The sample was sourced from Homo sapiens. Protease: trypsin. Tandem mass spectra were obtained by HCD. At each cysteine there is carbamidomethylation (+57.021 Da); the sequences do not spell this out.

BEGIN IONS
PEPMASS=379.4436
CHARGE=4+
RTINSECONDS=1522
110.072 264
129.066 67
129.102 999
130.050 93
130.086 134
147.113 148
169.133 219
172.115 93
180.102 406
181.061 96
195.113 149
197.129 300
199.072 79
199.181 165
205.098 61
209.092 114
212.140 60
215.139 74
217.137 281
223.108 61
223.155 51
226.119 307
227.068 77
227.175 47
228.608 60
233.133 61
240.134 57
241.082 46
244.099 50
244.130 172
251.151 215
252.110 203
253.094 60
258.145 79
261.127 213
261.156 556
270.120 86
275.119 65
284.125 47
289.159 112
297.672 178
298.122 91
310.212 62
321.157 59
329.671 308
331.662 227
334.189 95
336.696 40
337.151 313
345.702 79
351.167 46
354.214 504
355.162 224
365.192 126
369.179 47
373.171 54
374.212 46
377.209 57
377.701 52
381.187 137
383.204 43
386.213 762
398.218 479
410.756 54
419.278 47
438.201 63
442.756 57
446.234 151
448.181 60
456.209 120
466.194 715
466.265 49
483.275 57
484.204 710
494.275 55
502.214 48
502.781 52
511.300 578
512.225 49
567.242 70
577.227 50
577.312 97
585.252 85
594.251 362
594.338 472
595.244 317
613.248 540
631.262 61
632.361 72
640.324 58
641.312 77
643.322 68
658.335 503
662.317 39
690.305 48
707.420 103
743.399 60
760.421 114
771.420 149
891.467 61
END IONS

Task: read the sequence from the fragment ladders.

The precursor, m/z 379.4436 with charge state 4+, has neutral mass 1513.745 Da.

In the y series, reading runs from the C-terminus and begins at water plus a proton (19.018):
y1 147.113: +128.095 = K
y2 261.156: +114.043 = N
y3 398.218: +137.062 = H
y4 511.300: +113.082 = L/I
y5 658.335: +147.035 = M(+15.99)
y6 771.420: +113.085 = L/I
Interval from the last y ion to the full peptide (MH+): 743.33 = an unread stretch

b ladder as read from the N-terminus, with a proton (1.007) as the base:
b? 373.171: +372.164 = possibly W + W
b? 502.214: +129.043 = E
b? 631.262: +129.048 = E

Given the precursor mass, the b ion at 631.262 and the y ion at 771.420 break bonds that are 113.08 apart: L/I

The steps fix (372.164 Da)EELLM(ox)LHNK, where a mass stands for residues that they leave open. Any L could be I.

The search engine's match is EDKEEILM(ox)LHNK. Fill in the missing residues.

372.164: EDK, 372.164 by calculation
The whole peptide comes to 1513.745 Da, against 1513.745 measured.

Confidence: near certain
Peak identities:
* 129.10 = y1-H2O+
* 386.21 = y6++
* 484.20 = b4-H2O+
* 511.30 = y4+
* 261.16 = y2+
* 613.25 = b5-H2O+
* 354.21 = y6-CH4SO++
* 658.34 = y5+
* 398.22 = y3+
* 594.34 = y5-CH4SO+
* 329.67 = y5++
* 110.07 = imm. H
* 355.16 = b3-H2O+
* 297.67 = y5-CH4SO++
* 244.13 = y2-NH3+
* 771.42 = y6+
* 147.11 = y1+
* 381.19 = y3-NH3+
* 130.09 = y1-NH3+
* 365.19 = int. LHN
* 707.42 = y6-CH4SO+
* 227.07 = b2-H2O+
* 641.31 = y5-NH3+
* 631.26 = b5+
* 321.16 = y5-NH3++
* 442.76 = y7++
* 494.28 = y4-NH3+
* 410.76 = y7-CH4SO++
* 373.17 = b3+
* 377.70 = y6-NH3++
* 512.23 = int. M(ox)LHN
* 502.21 = b4+
* 374.21 = int. ILM(ox)